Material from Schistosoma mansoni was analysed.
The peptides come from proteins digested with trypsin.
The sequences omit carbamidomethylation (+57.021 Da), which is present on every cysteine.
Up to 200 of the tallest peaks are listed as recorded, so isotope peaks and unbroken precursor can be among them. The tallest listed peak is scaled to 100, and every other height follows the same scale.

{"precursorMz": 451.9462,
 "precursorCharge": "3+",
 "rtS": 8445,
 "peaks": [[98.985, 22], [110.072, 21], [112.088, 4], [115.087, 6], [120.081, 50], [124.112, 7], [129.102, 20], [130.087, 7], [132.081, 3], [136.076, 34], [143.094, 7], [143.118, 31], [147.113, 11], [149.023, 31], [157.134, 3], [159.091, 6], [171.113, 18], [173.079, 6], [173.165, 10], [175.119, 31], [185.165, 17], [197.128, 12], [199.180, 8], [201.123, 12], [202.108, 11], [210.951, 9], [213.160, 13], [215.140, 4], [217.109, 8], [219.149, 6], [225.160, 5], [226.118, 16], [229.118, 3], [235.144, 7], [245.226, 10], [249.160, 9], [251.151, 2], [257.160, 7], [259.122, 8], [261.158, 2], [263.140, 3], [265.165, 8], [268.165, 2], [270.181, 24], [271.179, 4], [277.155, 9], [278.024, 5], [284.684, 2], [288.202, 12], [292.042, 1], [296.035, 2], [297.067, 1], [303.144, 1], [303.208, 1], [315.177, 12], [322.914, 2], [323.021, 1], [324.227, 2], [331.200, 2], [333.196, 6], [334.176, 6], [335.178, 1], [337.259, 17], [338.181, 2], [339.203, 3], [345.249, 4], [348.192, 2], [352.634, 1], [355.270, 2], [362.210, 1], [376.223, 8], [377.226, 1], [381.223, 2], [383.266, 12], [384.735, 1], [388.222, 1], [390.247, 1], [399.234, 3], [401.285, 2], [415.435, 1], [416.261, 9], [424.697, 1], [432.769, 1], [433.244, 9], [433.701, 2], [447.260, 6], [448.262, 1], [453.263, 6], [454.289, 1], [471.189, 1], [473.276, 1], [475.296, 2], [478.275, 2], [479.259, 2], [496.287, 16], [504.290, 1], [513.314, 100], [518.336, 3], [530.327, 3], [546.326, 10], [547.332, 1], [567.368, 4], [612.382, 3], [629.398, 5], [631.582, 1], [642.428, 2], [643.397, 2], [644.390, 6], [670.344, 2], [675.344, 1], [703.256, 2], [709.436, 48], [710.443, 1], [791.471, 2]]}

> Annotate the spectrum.
y1 +R	175.119
y2 +L	288.202
y3 +Q	416.261
y4 +P	513.314
y4++	257.160
y5 +V	612.382
y6 +P	709.436
b2 +AV	171.113
b3 +V	270.181
b4 +I	383.266
b5 +Y	546.326
y2-NH3	271.179
y3-NH3	399.234
y4-NH3	496.287
y7-NH3	791.471
a2	143.118
a4	355.270
a5	518.336
int(PQL)	339.203
int(VIY)	376.223
int(IYVP)	473.276
imm(R-NH3)	112.088
imm(Y)	136.076
int(VIY) isotope	377.226
b5 isotope	547.332
y6 isotope	710.443

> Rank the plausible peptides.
{"AVVIYVPVPQLR": "99%"}

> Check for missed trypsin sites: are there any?
No missed cleavages.